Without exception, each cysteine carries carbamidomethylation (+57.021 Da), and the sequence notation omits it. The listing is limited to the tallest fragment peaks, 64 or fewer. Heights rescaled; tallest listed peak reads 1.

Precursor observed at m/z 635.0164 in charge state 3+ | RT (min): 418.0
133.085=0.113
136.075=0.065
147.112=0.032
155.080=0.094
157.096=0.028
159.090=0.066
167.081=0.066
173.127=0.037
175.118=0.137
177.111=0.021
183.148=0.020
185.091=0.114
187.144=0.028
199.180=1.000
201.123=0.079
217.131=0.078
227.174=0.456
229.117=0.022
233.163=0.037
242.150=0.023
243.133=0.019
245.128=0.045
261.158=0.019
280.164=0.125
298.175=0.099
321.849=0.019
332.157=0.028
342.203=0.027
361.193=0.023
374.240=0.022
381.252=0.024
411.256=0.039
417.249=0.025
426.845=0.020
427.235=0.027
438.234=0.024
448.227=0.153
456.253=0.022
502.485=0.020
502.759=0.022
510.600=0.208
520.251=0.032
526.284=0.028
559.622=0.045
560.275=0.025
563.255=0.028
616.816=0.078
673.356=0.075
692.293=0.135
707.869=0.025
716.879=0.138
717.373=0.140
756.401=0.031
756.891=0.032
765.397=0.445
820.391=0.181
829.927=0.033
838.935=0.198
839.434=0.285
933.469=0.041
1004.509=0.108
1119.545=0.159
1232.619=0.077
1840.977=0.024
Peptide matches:
#1 LIFPSLLDALKEDSWR 99%
Modifications: none
Theoretical neutral mass: 1902.0251 Da
Bonds covered: 14 of 15
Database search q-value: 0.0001
Protein: TOG domain-containing protein (TRIADDRAFT_58366, B3S1W8)
Measured neutral mass: 1902.027 Da
Fragment ions: [(175.118, "y1"), (361.193, "y2"), (448.227, "y3"), (563.255, "y4"), (692.293, "y5"), (820.391, "y6"), (933.469, "y7"), (1004.509, "y8"), (502.759, "y8(2+)"), (1119.545, "y9"), (560.275, "y9(2+)"), (1232.619, "y10"), (616.816, "y10(2+)"), (673.356, "y11(2+)"), (716.879, "y12(2+)"), (765.397, "y13(2+)"), (510.600, "y13(3+)"), (838.935, "y14(2+)"), (559.622, "y14(3+)"), (227.174, "b2"), (374.240, "b3"), (707.869, "y12-H2O(2+)"), (756.401, "y13-H2O(2+)"), (756.891, "y13-NH3(2+)"), (829.927, "y14-H2O(2+)"), (199.180, "a2"), (157.096, "int(PS-CO)"), (167.081, "int(PS-H2O)"), (173.127, "int(SL-CO)"), (185.091, "int(PS)"), (201.123, "int(SL)"), (217.131, "int(FP-CO)"), (229.117, "int(LD)"), (233.163, "int(IF-CO)"), (245.128, "int(FP)"), (261.158, "int(IF)"), (280.164, "int(PSL-H2O)"), (298.175, "int(PSL)"), (332.157, "int(FPS)"), (342.203, "int(LLD)"), (411.256, "int(PSLL)"), (526.284, "int(PSLLD)"), (159.090, "Imm-W"), (839.434, "y14(2+) M+1")]

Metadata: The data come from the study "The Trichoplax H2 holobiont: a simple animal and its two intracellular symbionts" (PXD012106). The specimen is from Trichoplax sp. H2. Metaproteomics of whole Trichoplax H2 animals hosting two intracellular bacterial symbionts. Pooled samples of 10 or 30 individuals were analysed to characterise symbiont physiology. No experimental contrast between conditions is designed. The sample was digested using trypsin. The measurements used Q Exactive as the mass spectrometer and HCD for fragmentation.